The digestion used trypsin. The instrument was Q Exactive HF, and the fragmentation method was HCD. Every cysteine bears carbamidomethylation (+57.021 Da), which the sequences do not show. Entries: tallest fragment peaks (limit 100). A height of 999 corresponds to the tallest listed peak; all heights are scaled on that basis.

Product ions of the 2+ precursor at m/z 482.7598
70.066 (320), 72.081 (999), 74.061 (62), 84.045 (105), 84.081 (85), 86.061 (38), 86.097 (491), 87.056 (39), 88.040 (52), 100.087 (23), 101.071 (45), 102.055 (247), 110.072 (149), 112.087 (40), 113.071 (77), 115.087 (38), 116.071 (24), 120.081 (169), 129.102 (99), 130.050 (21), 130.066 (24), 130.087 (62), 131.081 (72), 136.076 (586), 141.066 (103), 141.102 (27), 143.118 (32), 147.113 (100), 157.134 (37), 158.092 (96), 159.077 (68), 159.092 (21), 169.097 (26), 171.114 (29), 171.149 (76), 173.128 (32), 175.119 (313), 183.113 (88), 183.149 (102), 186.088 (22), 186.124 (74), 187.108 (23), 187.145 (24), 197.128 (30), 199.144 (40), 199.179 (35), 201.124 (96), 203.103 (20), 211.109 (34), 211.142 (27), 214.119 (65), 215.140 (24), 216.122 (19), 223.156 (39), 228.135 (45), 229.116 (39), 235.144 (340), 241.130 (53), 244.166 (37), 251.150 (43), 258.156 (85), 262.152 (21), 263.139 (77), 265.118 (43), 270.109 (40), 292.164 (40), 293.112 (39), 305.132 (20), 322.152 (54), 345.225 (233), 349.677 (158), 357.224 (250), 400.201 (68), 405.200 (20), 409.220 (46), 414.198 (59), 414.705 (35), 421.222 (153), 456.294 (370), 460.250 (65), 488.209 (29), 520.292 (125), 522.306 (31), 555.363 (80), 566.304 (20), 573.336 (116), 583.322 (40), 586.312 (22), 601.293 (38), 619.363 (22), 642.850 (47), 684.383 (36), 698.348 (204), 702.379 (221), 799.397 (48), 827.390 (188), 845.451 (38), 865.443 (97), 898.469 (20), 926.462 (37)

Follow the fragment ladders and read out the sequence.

The neutral mass is 963.505 Da for the 2+ precursor at m/z 482.7598.

We read the y series from the C-terminus, starting from water plus a proton (19.018):
y1 175.119: +156.101 = R
y3 345.225: +170.106 = maybe A + V, or G + L/I; order not shown
y4 460.250: +115.025 = D
y5 573.336: +113.086 = L/I
y6 702.379: +129.043 = E
y7 865.443: +163.064 = Y
Gap between the last y ion and the whole peptide (MH+): 99.07 = V

Putting the steps together: VYELD(170.106 Da)R. This is not a full sequence. L stands for leucine or isoleucine, which have the same mass.

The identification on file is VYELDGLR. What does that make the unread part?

170.106 Da is GL, whose residues add up to 170.106.
Calculated mass 963.503 Da; observed 963.505 Da.

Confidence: almost certain, 99%
Fragment matches:
mz,ion
72.081,imm. V
136.076,imm. Y
86.097,imm. L/I
235.144,a2
175.119,y1
102.055,imm. E
345.225,y3
702.379,y6
573.336,y5
84.045,imm. E-H2O
865.443,y7
158.092,y1-NH3
263.139,b2
460.250,y4
88.040,imm. D
112.087,imm. R-NH3